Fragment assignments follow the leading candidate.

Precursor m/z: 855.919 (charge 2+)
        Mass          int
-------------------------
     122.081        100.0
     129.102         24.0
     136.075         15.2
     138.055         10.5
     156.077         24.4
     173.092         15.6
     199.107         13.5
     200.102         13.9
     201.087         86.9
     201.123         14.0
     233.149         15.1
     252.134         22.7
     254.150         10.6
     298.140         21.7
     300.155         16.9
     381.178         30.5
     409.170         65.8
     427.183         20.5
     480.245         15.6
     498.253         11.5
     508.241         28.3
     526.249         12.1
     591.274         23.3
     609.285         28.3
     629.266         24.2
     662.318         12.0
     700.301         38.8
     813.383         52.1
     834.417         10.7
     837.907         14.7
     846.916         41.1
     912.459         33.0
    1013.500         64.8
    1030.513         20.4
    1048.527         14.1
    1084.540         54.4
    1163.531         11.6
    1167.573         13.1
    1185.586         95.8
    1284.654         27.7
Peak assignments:
y1 +H: 156.077
y5: 629.266
y6 +A: 700.301
y7 +L: 813.383
y8 +V: 912.459
y9 +T: 1013.500
y10 +A: 1084.540
y11 +T: 1185.586
y12 +V: 1284.654
b3 +EPA: 298.140
b4 +E: 427.183
b5 +V: 526.249
y9-18^2: 498.253
y11-18: 1167.573
b4-18: 409.170
b5-18: 508.241
b6-18: 609.285
a2: 199.107
parent-18^2: 846.916
internal TA: 173.092
internal AE: 201.087
internal VT: 201.123
internal AEV: 300.155
Call: EPAEVTATVLASRDDH
Match probability: 0.99
Modified residues: none | Calculated mass: 1709.8220 Da | Intensity explained: 69% | Bond coverage: 10 of 15 | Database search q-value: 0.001 | From protein: Intercellular adhesion molecule 3 (ICAM3, P32942) | Order not fixed by the main ion series: E1-A3, S12-D15

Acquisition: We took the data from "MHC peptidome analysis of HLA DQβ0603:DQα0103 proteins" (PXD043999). The sample was taken from Homo sapiens. Recorded for this sample: material: EBV-transformed B cell line, HLA-DQ peptidome. Take into account that no protease digestion was applied to these peptides. Fragmentation was carried out by HCD, with Q Exactive as the instrument.